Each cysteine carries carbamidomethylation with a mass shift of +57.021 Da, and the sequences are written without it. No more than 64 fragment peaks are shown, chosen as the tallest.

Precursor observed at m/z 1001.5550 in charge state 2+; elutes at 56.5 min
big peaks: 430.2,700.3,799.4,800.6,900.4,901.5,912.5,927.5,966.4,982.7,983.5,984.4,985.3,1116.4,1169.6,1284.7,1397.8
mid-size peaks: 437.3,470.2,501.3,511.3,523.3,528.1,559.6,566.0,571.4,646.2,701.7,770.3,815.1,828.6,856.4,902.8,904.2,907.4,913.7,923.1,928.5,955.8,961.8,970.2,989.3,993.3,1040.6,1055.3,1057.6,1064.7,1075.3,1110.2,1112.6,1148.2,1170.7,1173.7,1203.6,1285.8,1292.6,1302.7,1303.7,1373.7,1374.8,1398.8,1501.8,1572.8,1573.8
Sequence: SIFSAVLDELKVAQAPWK (confidence 99%)
Calculated monoisotopic mass: 2001.0935 Da
Backbone bonds with an ion: 10 of 17
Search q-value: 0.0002
From protein: Carbamoyl-phosphate synthase [ammonia], mitochondrial (CPS1, A0A5F5PLR6)
Residues: 1106-1123
Taxon: Equus caballus
Observed mass: 2001.095 Da
Residues the ladder does not order: S1-V6, P16-K18
Fragment annotation:
- y3, 430.2
- y4, 501.3
- y6, 700.3
- y7, 799.4
- y7 isotope, 800.6
- y8, 927.5
- y8 isotope, 928.5
- y9, 1040.6
- b10-H2O, 1057.6
- y10, 1169.6
- y10 isotope, 1170.7
- b11, 1203.6
- y11, 1284.7
- y11 isotope, 1285.8
- b12, 1302.7
- b13, 1373.7
- b13 isotope, 1374.8
- y12, 1397.8
- y12 isotope, 1398.8
- b14, 1501.8
- b15, 1572.8
- b15 isotope, 1573.8

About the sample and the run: Source species: Equus caballus. Digested with trypsin. What were the spectra measured on? Orbitrap Fusion. Expect fragment mass errors of up to 0.5 m/z.